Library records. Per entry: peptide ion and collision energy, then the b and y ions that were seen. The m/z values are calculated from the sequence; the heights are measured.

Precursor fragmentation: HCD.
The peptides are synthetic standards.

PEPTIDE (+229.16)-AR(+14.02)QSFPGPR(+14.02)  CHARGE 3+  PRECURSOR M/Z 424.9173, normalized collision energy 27
172.108 | 50 y3 2+
189.135 | 140 y1
220.634 | 290 y4 2+
236.166 | 150 b2 2+
294.169 | 30 y5 2+
300.195 | 70 b3 2+
343.209 | 90 y3
343.711 | 110 b4 2+
417.245 | 300 b5 2+
440.262 | 999 y4
494.282 | 529 b7 2+
542.809 | 70 b8 2+
587.330 | 130 y5
674.362 | 100 y6
802.421 | 50 y7
833.483 | 30 b5

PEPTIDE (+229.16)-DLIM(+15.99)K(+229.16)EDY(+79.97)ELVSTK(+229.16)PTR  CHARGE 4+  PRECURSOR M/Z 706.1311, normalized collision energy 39
175.119 | 899 y1
276.167 | 40 y2
345.197 | 999 b1
365.742 | 300 y4 2+
373.219 | 709 y3
416.266 | 190 y5 2+
458.281 | 699 b2
459.782 | 709 y6 2+
509.316 | 340 y7 2+
538.333 | 80 b5 2+
565.858 | 529 y8 2+
571.365 | 629 b3
602.854 | 80 b6 2+
630.380 | 80 y9 2+
660.368 | 380 b7 2+
702.041 | 110 y13 3+
718.401 | 80 b4
751.895 | 460 y10 2+
781.883 | 70 b8 2+
788.748 | 50 y15 3+
809.408 | 160 y11 2+
846.404 | 160 b9 2+
883.135 | 80 b16 3+
918.557 | 350 y6
1017.625 | 100 y7

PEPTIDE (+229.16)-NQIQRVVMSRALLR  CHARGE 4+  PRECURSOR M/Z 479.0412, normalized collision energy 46
175.119 | 999 y1
288.203 | 210 y2
314.716 | 30 y5 2+
344.213 | 549 b1
358.232 | 40 y6 2+
401.287 | 170 y3
423.753 | 110 y7 2+
435.261 | 440 b5 2+
472.272 | 789 b2
472.324 | 190 y4
481.280 | 180 b10 3+
484.796 | 190 b6 2+
504.959 | 50 b11 3+
522.821 | 150 y9 2+
534.330 | 180 b7 2+
542.654 | 20 b12 3+
580.349 | 30 b13 3+
585.356 | 180 b3
599.850 | 70 b8 2+
643.366 | 80 b9 2+
713.414 | 200 b4
721.417 | 40 b10 2+
813.477 | 20 b12 2+

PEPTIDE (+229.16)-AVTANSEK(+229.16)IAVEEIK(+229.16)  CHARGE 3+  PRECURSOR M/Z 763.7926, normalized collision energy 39
301.207 | 999 b1
376.276 | 659 y1
400.276 | 569 b2
489.360 | 320 y2
501.323 | 380 b3
572.361 | 240 b4
618.402 | 220 y3
630.372 | 390 b8 2+
686.403 | 310 b5
686.914 | 210 b9 2+
694.450 | 40 y8 2+
722.432 | 210 b10 2+
747.445 | 250 y4
771.966 | 90 b11 2+
773.435 | 140 b6
836.488 | 80 b12 2+
846.513 | 150 y5
901.009 | 70 b13 2+
902.478 | 310 b7
917.551 | 300 y6
945.551 | 40 y13 2+
1030.635 | 180 y7
1259.736 | 50 b8

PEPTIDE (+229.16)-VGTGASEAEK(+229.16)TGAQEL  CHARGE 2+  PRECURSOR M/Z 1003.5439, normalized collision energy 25
329.239 | 290 b1
386.260 | 50 b2
487.308 | 100 b3
544.329 | 40 b4
615.366 | 90 b5
618.309 | 50 y6
694.893 | 210 b10 2+
702.398 | 50 b6
745.417 | 310 b11 2+
773.927 | 90 b12 2+
809.446 | 290 b13 2+
831.441 | 160 b7
839.428 | 60 y15 2+
873.475 | 539 b14 2+
902.478 | 60 b8
937.997 | 999 b15 2+
975.567 | 190 y7
1031.521 | 140 b9
1175.647 | 110 y9
1391.722 | 60 y11
1519.780 | 50 y13
1677.849 | 60 y15

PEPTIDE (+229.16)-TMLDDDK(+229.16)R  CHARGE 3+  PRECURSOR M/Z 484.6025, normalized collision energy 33
175.119 | 70 y1
266.692 | 999 y2 2+
324.206 | 230 y3 2+
331.218 | 50 b1
381.719 | 260 y4 2+
462.258 | 70 b2
495.775 | 20 y6 2+
561.295 | 20 y7 2+
575.342 | 50 b3
639.344 | 60 b7 2+
690.369 | 170 b4
805.396 | 110 b5
920.423 | 260 b6